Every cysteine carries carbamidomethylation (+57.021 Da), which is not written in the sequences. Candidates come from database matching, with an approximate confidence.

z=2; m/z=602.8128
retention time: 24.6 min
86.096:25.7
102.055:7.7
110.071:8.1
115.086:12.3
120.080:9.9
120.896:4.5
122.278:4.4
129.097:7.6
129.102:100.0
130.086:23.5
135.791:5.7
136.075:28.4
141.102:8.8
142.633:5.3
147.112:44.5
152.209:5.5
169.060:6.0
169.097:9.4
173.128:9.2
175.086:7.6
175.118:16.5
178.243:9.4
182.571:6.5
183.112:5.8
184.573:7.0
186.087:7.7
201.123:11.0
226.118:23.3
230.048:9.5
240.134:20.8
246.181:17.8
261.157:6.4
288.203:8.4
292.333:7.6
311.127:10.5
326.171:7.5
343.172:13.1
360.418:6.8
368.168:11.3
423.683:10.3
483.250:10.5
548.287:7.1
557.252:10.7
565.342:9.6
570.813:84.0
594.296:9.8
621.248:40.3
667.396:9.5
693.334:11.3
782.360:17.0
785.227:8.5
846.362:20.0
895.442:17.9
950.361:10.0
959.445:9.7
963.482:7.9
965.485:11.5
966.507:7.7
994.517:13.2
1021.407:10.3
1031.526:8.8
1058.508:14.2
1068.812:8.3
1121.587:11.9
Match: RADMM[Oxidation]PQLVK
Confidence: tentative
Not ruled out: RADM[Oxidation]MPQLVK (tentative)
Localization is not certain.
Observed mass: 1203.611 Da
Peak assignments for the first candidate: immonium L/I 86.10, y1-H2O 129.10, y1-NH3 130.09, y1 147.11, y2 246.18, b5^2 311.13, b3 343.17, b7^2 423.68, b5-CH4SO 557.25, parent-CH4SO^2 570.81, parent-NH3^2 594.30, b5 621.25, b7-CH4SO 782.36, b7 846.36, b8-CH4SO 895.44, b8 959.45, b9-CH4SO 994.52, b9 1058.51

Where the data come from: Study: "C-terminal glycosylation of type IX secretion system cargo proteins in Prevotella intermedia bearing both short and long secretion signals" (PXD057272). The sample material stems from Prevotella intermedia ATCC 25611 = DSM 20706. Conditions of this sample: strain: ATCC 25611; medium: brain-heart infusion and tryptic soy broth with hemin, vitamin K and cysteine; time: 24 h growth. Protease: trypsin. The instrument was Orbitrap Fusion Lumos.